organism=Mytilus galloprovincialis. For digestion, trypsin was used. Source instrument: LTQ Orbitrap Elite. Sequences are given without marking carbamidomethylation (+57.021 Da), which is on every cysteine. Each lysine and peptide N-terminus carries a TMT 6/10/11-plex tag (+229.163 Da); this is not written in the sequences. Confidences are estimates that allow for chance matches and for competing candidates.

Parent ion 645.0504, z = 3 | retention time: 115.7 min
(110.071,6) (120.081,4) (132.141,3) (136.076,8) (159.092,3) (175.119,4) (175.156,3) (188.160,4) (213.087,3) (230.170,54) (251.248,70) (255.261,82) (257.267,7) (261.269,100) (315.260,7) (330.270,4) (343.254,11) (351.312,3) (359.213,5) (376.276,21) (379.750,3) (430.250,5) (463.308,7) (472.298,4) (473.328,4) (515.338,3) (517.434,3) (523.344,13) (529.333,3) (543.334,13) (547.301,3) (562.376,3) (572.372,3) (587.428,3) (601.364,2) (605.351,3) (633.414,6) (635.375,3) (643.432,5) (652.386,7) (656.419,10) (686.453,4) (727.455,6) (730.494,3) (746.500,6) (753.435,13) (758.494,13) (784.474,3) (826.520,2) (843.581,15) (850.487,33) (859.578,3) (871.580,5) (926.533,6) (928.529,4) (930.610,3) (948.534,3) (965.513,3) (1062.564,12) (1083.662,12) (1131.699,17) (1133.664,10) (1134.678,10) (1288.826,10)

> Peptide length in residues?
Its length is 11 residues.

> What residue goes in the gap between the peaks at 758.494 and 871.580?
gap=113.086; residue=leucine or isoleucine (L/I); residue mass=113.084

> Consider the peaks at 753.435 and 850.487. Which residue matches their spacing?
A gap of 97.052 fits proline (P), residue mass 97.053.

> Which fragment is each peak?
- y1, 376.276
- y2, 523.344
- y3, 652.386
- y4, 753.435
- y5, 850.487
- y6, 965.513
- y7, 1062.564
- b1, 587.428
- b3, 758.494
- b3^2+, 379.750
- b4, 871.580
- b6, 1083.662
- a3, 730.494
- a4, 843.581
- F immonium, 120.081
- tag ion, 230.170

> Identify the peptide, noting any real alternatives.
{"KGNLPDPTEFK": "99%"}
Further peaks fit a co-eluting peptide: EALLAVSK (2+, m/z 644.92): b2 430.250, y2 463.308, b3 543.334, y3 562.376, y4 633.414, b4 656.419, b5 727.455, y5 746.500, b6 826.520, y6 859.578